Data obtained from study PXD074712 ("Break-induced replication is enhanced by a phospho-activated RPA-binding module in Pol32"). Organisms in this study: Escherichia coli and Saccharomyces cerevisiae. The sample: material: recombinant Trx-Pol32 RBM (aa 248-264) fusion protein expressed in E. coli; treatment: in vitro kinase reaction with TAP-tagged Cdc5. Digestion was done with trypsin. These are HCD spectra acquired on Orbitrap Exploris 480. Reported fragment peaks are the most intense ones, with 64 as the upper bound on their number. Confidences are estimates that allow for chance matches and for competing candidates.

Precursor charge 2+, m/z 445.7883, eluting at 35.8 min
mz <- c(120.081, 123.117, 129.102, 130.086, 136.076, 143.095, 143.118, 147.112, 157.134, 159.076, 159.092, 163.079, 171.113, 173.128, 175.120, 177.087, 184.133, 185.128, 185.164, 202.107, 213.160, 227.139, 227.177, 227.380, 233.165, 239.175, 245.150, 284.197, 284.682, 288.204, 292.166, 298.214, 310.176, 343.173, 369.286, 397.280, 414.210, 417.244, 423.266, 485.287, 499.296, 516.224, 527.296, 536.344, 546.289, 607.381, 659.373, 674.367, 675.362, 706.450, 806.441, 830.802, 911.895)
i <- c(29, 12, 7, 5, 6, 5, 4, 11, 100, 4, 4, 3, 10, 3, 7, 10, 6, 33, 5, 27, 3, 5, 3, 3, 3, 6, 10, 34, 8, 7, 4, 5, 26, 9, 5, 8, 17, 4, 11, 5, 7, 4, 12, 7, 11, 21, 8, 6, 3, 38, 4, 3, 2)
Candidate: AIVALIYK
Confidence: firm
Other candidates: none found
Elemental formula: C44H75N9O10
Calculated monoisotopic mass: 889.5637 Da
Mass error: -1.8 ppm
Cleavages seen: 5 of 7
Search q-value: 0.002
Source protein: Melibiose permease (melB, P02921)
Position in protein: 222-229
Protein's organism: Escherichia coli
Order taken from the database: A1-I2
Peak labels:
ion	m/z
y1-H2O	129.10
y1-NH3	130.09
immonium Y	136.08
int. VA-CO	143.12
y1	147.11
a2	157.13
int. VA	171.11
b2	185.13
int. IV-CO	185.16
int. IV	213.16
int. LI	227.18
b3	284.20
y2-H2O	292.17
int. ALI	298.21
y2	310.18
int. IVAL	397.28
y4	536.34
y5	607.38
y6	706.45